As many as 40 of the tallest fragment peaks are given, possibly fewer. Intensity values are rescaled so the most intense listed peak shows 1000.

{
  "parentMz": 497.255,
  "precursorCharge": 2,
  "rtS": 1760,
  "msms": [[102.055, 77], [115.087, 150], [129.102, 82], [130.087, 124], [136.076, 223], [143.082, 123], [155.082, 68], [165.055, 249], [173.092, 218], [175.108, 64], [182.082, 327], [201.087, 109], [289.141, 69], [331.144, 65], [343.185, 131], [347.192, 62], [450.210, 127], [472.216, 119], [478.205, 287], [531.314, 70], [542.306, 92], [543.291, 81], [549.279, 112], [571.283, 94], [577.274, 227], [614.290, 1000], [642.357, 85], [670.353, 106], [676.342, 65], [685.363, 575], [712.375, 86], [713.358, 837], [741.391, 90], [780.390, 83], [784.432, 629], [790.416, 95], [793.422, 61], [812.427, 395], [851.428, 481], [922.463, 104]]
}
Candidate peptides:
- AAAERDVVY	high, 99%
Mods: none | Chemical formula: C43H68N12O15 | Monoisotopic mass: 992.4927 Da | Bonds covered: 6 of 8 | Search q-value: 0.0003 | Order taken from the database: E4-D6
Labelled peaks: [(102.055, "Imm-E"), (115.087, "a2"), (136.076, "Imm-Y"), (143.082, "b2"), (173.092, "int. AE-CO"), (182.082, "y1"), (201.087, "int. AE"), (472.216, "int. AERD"), (614.290, "b6"), (685.363, "a7"), (713.358, "b7"), (780.390, "y6"), (784.432, "a8"), (812.427, "b8"), (851.428, "y7"), (922.463, "y8")]

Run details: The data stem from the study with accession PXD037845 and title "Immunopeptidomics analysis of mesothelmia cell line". Origin (species): Homo sapiens. No protease step here; the peptides were measured undigested. Data acquired on Orbitrap Fusion.